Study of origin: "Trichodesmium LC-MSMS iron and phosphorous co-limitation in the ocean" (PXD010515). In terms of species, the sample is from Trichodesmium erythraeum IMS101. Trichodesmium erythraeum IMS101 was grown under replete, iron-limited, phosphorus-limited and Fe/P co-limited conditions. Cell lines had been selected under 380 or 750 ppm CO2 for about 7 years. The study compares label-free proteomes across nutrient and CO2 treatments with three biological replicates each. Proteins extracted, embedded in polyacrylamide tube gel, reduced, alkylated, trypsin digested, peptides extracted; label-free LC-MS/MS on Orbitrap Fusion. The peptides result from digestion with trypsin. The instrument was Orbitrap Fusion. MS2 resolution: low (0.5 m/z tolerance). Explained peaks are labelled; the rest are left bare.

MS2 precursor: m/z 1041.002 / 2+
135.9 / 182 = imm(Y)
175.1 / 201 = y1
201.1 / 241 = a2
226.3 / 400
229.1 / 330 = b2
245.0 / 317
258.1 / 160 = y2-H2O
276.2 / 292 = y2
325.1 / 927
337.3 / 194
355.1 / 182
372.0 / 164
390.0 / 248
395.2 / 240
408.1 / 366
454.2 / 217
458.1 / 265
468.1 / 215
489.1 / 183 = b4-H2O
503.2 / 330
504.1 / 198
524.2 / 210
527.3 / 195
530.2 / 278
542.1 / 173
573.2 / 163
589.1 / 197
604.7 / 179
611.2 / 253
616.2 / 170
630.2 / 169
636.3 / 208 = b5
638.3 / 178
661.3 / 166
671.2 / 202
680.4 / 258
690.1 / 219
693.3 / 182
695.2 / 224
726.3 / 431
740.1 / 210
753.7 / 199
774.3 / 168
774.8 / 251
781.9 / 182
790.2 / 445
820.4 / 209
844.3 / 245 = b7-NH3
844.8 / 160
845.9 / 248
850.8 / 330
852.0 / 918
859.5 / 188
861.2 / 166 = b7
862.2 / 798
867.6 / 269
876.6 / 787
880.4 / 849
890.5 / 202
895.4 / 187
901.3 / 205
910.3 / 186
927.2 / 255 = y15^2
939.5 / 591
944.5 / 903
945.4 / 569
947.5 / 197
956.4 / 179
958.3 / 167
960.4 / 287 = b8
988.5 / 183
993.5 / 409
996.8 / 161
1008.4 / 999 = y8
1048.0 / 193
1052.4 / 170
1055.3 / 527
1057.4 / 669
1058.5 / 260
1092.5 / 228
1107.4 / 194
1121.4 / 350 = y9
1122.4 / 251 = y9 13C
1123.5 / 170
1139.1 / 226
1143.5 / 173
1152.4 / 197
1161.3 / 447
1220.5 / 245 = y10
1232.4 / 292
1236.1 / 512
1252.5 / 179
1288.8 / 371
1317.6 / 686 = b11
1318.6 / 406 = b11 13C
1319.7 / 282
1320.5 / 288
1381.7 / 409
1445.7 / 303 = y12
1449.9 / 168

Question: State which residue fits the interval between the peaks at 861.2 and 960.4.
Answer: The residue mass of valine (V) is 99.1, which matches the gap of 99.2.

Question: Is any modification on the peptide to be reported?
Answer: Yes, modified as follows: oxidation on M11 and oxidation on M13.

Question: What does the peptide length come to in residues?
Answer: Length: 17 residues.

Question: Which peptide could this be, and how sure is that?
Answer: VEYDEPQVLPM(ox)IM(ox)VETR
P(correct): 99%
Other candidates: nothing close